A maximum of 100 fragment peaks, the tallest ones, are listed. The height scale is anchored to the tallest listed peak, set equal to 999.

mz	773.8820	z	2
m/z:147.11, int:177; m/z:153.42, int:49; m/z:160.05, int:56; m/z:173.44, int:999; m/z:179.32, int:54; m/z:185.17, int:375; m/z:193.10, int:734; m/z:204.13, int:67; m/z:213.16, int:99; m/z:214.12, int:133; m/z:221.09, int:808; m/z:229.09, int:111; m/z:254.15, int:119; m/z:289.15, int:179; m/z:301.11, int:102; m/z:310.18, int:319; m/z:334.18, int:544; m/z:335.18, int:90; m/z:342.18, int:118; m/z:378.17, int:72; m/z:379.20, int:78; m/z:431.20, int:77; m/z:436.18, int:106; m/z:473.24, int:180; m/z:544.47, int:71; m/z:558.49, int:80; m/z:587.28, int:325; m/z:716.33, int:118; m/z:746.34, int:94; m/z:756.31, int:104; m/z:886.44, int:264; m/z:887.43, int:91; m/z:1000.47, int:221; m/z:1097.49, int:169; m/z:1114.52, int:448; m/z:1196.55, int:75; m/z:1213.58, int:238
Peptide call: GYIVNNLGENYYK (99%)
Theoretical neutral mass: 1545.7464 Da | Matched intensity: 72% | Bonds covered: 10 of 12 | Protein match: DNA topoisomerase 1 (topA, Q18BD6) | Stretches of unproven order: G1-Y2, L7-G8
Ion assignments:
ion	m/z
y1	147.11
int(IV-CO)	185.17
a2	193.10
int(IV)	213.16
int(VN)	214.12
b2	221.09
int(NN)	229.09
int(GEN)	301.11
y2	310.18
b3	334.18
int(NNL)	342.18
y6-H2O++	378.17
y3	473.24
y4	587.28
y5	716.33
y6-NH3	756.31
y7	886.44
y8	1000.47
y9-NH3	1097.49
y9	1114.52
y10-NH3	1196.55
y10	1213.58

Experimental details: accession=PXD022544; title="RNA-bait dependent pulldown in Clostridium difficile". The sample is from Clostridioides difficile 630. Conditions of this sample: strain: 630; material: cell lysate; extract: RNA-bait pull-down eluate (streptavidin beads). Protease for the digest: trypsin. Fragmentation by HCD; spectra measured on Orbitrap Fusion.